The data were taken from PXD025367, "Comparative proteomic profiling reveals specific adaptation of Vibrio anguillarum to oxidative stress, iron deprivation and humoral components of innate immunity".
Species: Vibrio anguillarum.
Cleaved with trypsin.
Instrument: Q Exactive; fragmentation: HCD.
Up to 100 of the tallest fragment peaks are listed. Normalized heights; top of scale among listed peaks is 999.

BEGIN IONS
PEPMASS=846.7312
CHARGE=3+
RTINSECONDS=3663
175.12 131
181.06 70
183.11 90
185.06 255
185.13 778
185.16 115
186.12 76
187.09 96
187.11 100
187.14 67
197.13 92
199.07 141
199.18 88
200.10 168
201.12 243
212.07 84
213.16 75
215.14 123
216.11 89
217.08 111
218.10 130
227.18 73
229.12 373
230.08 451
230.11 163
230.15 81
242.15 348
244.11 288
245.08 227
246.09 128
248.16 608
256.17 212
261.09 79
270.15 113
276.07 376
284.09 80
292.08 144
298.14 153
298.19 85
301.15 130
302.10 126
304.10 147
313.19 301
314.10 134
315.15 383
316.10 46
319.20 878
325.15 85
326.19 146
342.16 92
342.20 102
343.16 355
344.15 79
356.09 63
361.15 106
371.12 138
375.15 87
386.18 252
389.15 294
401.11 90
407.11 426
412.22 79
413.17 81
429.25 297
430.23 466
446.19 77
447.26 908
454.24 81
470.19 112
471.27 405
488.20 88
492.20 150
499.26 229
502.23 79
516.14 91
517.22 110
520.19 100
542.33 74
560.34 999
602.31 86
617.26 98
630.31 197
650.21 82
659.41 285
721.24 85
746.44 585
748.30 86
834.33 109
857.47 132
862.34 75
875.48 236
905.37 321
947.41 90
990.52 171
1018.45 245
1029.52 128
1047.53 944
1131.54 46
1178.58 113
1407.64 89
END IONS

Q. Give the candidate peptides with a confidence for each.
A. ALAGWMC(cam)DILDNMGDESVIQATK - high

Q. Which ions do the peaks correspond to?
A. 185.13 (b2), 185.16 (internal VI-CO), 187.11 (internal SV), 199.07 (internal ES-H2O), 199.18 (internal IL-CO), 200.10 (internal QA), 201.12 (internal DI-CO), 213.16 (internal VI), 216.11 (internal GW-CO), 217.08 (internal ES), 218.10 (internal NM-CO), 227.18 (internal IL), 229.12 (internal DI), 230.08 (internal DN), 230.15 (y2-H2O), 242.15 (internal IQ), 244.11 (internal GW), 245.08 (internal DE), 246.09 (internal NM), 248.16 (y2), 256.17 (b3), 276.07 (internal C(cam)D), 284.09 (internal GDE-H2O), 292.08 (internal MC(cam)), 301.15 (internal QAT), 302.10 (internal GDE), 304.10 (internal MGD), 313.19 (b4), 315.15 (internal AGW), 319.20 (y3), 342.20 (internal DIL), 343.16 (internal LDN), 375.15 (internal GWM), 389.15 (internal C(cam)DI), 407.11 (internal MC(cam)D), 429.25 (y4-H2O), 430.23 (y4-NH3), 446.19 (internal AGWM), 447.26 (y4), 471.27 (a5), 499.26 (b5), 502.23 (internal C(cam)DIL), 520.19 (internal MC(cam)DI), 542.33 (y5-H2O), 560.34 (y5), 602.31 (a6), 630.31 (b6), 659.41 (y6), 746.44 (y7), 857.47 (y8-H2O), 875.48 (y8), 905.37 (b8), 990.52 (y9), 1018.45 (b9), 1029.52 (y10-H2O), 1047.53 (y10), 1131.54 (b10), 1178.58 (y11), 1407.64 (y13)

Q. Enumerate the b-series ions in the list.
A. b2, b3, b4, b5, b6, b8, b9 and b10.

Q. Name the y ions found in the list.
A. y2, y3, y4, y5, y6, y7, y8, y9, y10, y11 and y13.